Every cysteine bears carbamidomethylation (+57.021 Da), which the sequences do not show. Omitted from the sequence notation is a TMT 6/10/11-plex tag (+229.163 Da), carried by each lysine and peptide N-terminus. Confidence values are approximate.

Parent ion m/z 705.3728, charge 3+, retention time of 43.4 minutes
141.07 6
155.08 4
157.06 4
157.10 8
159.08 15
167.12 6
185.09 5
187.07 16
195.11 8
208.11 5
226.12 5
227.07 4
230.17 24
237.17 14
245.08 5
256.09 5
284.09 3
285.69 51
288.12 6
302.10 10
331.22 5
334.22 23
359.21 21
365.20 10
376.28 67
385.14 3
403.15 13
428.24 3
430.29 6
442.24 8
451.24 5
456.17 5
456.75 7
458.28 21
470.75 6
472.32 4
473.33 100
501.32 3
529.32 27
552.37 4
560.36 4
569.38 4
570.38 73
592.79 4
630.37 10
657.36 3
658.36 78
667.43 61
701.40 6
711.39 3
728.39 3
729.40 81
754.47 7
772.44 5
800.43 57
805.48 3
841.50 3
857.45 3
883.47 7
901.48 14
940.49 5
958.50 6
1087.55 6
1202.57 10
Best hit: EVAEAATGEDASSPPPK [99%]
Formula: C85[13C]8H150N20[15N]2O33
Monoisotopic mass: 2113.0945 Da
Explained intensity: 90%
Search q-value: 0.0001
Source protein: Synaptic vesicle membrane protein VAT-1 homolog (VAT1, Q99536)
Taxon: Homo sapiens
Measured neutral mass: 2113.097 Da
Residues whose order the peaks leave open: none
Fragment assignments: 141.07 -> internal TG-H2O; 157.10 -> internal SP-CO; 159.08 -> internal TG; 167.12 -> internal PP-CO; 185.09 -> internal SP; 187.07 -> internal GE; 195.11 -> internal PP; 227.07 -> internal ED-H2O; 230.17 -> intact tag; 237.17 -> y2 2+; 245.08 -> internal ED; 284.09 -> internal GED-H2O; 285.69 -> y3 2+; 288.12 -> internal TGE; 302.10 -> internal GED; 331.22 -> a1; 334.22 -> y4 2+; 359.21 -> b1; 376.28 -> y1; 403.15 -> internal TGED; 430.29 -> a2; 458.28 -> b2; 473.33 -> y2; 501.32 -> a3; 529.32 -> b3; 552.37 -> y3-H2O; 570.38 -> y3; 630.37 -> a4; 658.36 -> b4; 667.43 -> y4; 701.40 -> a5; 711.39 -> b5-H2O; 729.40 -> b5; 754.47 -> y5; 772.44 -> a6; 800.43 -> b6; 841.50 -> y6; 883.47 -> b7-H2O; 901.48 -> b7; 940.49 -> b8-H2O; 958.50 -> b8; 1087.55 -> b9; 1202.57 -> b10

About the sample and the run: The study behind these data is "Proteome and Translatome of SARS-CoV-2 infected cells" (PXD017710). The specimen is from Homo sapiens. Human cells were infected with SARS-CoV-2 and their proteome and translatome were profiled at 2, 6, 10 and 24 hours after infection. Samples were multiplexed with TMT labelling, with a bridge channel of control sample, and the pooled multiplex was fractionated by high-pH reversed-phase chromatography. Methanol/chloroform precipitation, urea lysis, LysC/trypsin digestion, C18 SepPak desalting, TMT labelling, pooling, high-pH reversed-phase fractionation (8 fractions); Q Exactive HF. Sample conditions: run type: fraction series; material: cells; fraction: 1. The protease used was trypsin. How were the spectra acquired? On Q Exactive HF, using HCD.